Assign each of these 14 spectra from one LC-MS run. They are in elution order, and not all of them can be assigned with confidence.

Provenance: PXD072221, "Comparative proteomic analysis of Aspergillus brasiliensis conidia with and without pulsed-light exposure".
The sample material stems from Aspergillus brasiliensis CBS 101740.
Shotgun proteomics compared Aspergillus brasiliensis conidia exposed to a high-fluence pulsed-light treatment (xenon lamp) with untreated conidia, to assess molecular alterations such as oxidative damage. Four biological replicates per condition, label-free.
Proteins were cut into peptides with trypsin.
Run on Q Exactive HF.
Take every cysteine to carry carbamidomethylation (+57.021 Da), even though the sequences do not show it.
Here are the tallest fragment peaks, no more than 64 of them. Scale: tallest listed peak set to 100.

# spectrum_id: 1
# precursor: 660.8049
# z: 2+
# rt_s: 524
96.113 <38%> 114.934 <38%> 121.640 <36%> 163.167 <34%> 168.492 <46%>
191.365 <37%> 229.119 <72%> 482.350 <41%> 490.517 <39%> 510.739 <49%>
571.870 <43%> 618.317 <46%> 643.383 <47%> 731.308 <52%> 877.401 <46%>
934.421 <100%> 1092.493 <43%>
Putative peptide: IDSAGSGDSEVQR
Reliability: highly likely
Other candidates: none
Intensity explained: 38%
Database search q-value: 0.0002
Taxon: Aspergillus brasiliensis
Neutral mass: 1319.595 Da
Fragment ions: 229.119 (b2), 618.317 (y5), 877.401 (y8), 934.421 (y9), 1092.493 (y11)

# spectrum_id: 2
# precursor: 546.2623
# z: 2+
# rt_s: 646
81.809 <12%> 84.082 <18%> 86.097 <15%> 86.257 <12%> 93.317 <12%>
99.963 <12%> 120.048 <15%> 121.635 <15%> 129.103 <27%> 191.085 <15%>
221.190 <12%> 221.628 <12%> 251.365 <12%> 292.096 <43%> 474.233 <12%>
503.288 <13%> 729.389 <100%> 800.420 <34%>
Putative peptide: SGM[Oxidation]APETINR
Reliability: highly likely
Other candidates: none
Intensity explained: 56%
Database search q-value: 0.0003
Taxon: Aspergillus brasiliensis
Neutral mass: 1090.510 Da
Fragment ions: 86.097 (imm. L/I), 292.096 (b3), 474.233 (y8^2+), 503.288 (y4), 729.389 (y6), 800.420 (y7)

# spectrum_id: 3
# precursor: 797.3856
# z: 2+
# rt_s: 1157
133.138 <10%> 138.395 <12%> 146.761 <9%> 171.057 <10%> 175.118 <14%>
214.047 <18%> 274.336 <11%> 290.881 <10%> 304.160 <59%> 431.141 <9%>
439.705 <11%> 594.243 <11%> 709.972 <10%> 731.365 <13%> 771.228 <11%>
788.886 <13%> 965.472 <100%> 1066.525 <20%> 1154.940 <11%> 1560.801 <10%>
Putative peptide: EGNNLTPHGGVVDER
Reliability: highly likely
Other candidates: none
Intensity explained: 55%
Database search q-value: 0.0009
Taxon: Aspergillus brasiliensis
Neutral mass: 1592.757 Da
Fragment ions: 175.118 (y1), 304.160 (y2), 731.365 (y7), 965.472 (y9), 1066.525 (y10)

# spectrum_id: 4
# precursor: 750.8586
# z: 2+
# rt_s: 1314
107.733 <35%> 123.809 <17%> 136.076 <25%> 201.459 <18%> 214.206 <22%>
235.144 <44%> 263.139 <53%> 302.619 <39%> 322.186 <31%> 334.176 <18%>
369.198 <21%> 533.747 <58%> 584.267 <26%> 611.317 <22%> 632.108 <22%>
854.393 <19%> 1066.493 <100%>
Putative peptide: VYATPDQDIEHGR
Reliability: highly likely
Other candidates: none
Intensity explained: 64%
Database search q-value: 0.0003
Taxon: Aspergillus brasiliensis
Neutral mass: 1499.703 Da
Fragment ions: 136.076 (imm. Y), 235.144 (a2), 263.139 (b2), 334.176 (b3), 369.198 (y3), 533.747 (y9^2+), 584.267 (y10^2+), 611.317 (y5), 1066.493 (y9)

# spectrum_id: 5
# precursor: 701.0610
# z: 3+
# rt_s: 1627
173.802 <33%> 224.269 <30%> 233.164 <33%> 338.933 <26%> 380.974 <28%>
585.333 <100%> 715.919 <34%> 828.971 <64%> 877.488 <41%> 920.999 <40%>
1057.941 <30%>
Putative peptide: LFSPPENVALKHPSGRPVR
Reliability: about even
Other candidates: none
Neutral mass: 2100.161 Da
Fragment ions: 233.164 (a2), 585.333 (y16^3+), 715.919 (y13^2+), 828.971 (y15^2+), 877.488 (y16^2+), 920.999 (y17^2+)

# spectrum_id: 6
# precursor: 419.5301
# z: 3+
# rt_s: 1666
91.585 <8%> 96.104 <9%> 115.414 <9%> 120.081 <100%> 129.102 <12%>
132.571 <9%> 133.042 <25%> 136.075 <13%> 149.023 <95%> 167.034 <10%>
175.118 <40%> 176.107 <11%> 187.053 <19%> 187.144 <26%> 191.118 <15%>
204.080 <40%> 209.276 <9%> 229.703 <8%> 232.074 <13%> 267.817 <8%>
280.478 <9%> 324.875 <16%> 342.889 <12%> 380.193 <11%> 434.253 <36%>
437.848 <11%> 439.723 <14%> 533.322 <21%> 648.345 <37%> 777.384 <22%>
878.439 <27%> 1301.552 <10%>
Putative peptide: CAFTEDVMKR
Reliability: almost certain
Other candidates: none
Intensity explained: 55%
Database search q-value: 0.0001
Taxon: Aspergillus brasiliensis
Neutral mass: 1255.568 Da
Fragment ions: 120.081 (imm. F), 133.042 (a1), 175.118 (y1), 204.080 (a2), 232.074 (b2), 380.193 (y6-H2O^2+), 434.253 (y3), 439.723 (y7^2+), 533.322 (y4), 648.345 (y5), 777.384 (y6), 878.439 (y7)

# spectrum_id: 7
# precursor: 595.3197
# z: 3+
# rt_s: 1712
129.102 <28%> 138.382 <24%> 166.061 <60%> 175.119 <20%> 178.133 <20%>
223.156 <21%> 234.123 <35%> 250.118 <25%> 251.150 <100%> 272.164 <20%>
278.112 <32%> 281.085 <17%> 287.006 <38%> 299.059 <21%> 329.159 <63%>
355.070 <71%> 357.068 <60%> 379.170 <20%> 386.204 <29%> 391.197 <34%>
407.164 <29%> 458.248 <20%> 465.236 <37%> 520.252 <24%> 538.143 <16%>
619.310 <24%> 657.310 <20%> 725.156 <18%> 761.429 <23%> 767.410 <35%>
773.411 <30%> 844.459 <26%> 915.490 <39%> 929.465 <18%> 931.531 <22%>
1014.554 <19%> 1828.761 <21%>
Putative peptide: IHPDGHLVAAGGVDGQIK
Reliability: highly likely
Other candidates: none
Intensity explained: 39%
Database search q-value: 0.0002
Taxon: Aspergillus brasiliensis
Neutral mass: 1782.937 Da
Fragment ions: 129.102 (y1-H2O), 223.156 (a2), 251.150 (b2), 329.159 (b6^2+), 407.164 (int. HPDG), 458.248 (y10^2+), 520.252 (b5), 657.310 (b6), 767.410 (y16^2+), 773.411 (y8), 844.459 (y9), 915.490 (y10), 1014.554 (y11)

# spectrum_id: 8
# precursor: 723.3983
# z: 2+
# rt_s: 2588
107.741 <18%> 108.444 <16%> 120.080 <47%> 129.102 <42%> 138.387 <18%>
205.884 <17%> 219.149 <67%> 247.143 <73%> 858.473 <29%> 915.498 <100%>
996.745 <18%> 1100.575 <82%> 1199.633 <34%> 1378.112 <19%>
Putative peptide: FVVGQGGSQINAIR
Reliability: highly likely
Other candidates: none
Intensity explained: 75%
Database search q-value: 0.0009
Taxon: Aspergillus brasiliensis
Neutral mass: 1444.782 Da
Fragment ions: 120.080 (imm. F), 219.149 (a2), 247.143 (b2), 858.473 (y8), 915.498 (y9), 1100.575 (y11), 1199.633 (y12)

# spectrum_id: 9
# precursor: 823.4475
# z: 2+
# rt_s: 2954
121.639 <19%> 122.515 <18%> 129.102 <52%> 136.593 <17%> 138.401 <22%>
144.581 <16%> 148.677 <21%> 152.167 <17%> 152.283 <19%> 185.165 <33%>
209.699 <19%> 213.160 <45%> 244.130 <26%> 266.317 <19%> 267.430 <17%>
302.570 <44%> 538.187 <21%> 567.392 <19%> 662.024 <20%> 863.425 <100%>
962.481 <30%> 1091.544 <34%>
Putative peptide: LVVDKEVPETVFDR
Reliability: highly likely
Other candidates: none
Intensity explained: 39%
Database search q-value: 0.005
Taxon: Aspergillus brasiliensis
Neutral mass: 1644.880 Da
Fragment ions: 185.165 (a2), 213.160 (b2), 863.425 (y7), 962.481 (y8), 1091.544 (y9)

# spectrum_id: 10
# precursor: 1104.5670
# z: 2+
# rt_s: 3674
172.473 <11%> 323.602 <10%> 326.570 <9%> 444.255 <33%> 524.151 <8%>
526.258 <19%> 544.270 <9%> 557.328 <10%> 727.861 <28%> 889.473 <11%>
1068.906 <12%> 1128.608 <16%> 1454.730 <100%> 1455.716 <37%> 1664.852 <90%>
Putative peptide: GSAAGSLPIPNDAGNTVEIPATR
Reliability: about even
Other candidates: none
Neutral mass: 2207.119 Da
Fragment ions: 444.255 (y4), 526.258 (b7-H2O), 544.270 (b7), 727.861 (y14^2+), 889.473 (y17^2+), 1128.608 (y11), 1454.730 (y14), 1664.852 (y16)

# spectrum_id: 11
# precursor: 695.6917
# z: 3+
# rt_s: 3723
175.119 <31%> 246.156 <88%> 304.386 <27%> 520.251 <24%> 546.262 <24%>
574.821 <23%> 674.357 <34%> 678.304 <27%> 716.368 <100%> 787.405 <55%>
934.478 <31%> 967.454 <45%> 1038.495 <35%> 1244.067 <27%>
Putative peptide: IAM[Oxidation]VDNHAVLAFAGLNADAR
Reliability: highly likely
Other candidates: none
Intensity explained: 63%
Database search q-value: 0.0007
Taxon: Aspergillus brasiliensis
Neutral mass: 2084.053 Da
Fragment ions: 175.119 (y1), 246.156 (y2), 546.262 (b5), 674.357 (precursor-CH4SO^3+), 716.368 (y7), 787.405 (y8), 934.478 (y9)

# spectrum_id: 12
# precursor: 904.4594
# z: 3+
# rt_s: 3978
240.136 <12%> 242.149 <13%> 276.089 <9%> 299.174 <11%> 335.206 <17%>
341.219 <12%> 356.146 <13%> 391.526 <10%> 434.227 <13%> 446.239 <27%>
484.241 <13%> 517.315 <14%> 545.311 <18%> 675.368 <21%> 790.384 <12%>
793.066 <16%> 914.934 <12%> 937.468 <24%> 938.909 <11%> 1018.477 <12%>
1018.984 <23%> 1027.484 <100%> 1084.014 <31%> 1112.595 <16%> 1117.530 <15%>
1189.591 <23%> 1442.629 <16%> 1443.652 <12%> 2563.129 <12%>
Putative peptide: FGIQVIPEEKKNDFEFDIQDATK
Reliability: highly likely
Other candidates: none
Intensity explained: 67%
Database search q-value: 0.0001
Taxon: Aspergillus brasiliensis
Neutral mass: 2710.356 Da
Fragment ions: 242.149 (int. IQ), 341.219 (int. IQV), 356.146 (int. PEE), 434.227 (y4), 446.239 (b4), 484.241 (int. PEEK), 517.315 (a5), 545.311 (b5), 675.368 (y6), 790.384 (y7), 937.468 (y8), 1018.477 (y17-H2O^2+), 1018.984 (b17^2+), 1027.484 (y17^2+), 1084.014 (y18^2+), 1442.629 (y12)

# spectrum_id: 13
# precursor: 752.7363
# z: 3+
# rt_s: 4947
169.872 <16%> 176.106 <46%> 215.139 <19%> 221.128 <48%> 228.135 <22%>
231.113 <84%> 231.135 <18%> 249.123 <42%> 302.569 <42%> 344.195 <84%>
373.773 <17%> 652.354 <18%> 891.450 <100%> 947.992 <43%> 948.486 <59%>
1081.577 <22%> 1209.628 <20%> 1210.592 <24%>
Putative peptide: FTLLGSVESLQDKWFSATVK
Reliability: highly likely
Other candidates: none
Intensity explained: 74%
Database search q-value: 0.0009
Taxon: Aspergillus brasiliensis
Neutral mass: 2255.187 Da
Fragment ions: 215.139 (int. TL), 221.128 (a2), 231.113 (b2-H2O), 249.123 (b2), 344.195 (b3-H2O), 652.354 (y6), 891.450 (y16^2+), 947.992 (y17^2+), 948.486 (y17^2+ 13C), 1081.577 (y9), 1209.628 (y10)

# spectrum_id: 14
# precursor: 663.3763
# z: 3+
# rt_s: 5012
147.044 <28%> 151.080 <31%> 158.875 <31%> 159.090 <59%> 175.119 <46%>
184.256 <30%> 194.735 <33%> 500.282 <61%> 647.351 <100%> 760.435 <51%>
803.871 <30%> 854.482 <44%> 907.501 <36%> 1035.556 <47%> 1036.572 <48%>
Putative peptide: KQQGLIWVGAFIFPLDR
Reliability: highly likely
Other candidates: none
Intensity explained: 66%
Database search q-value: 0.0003
Taxon: Aspergillus brasiliensis
Neutral mass: 1987.107 Da
Fragment ions: 159.090 (imm. W), 175.119 (y1), 500.282 (y4), 647.351 (y5), 760.435 (y6), 854.482 (b7), 907.501 (y7), 1035.556 (y9)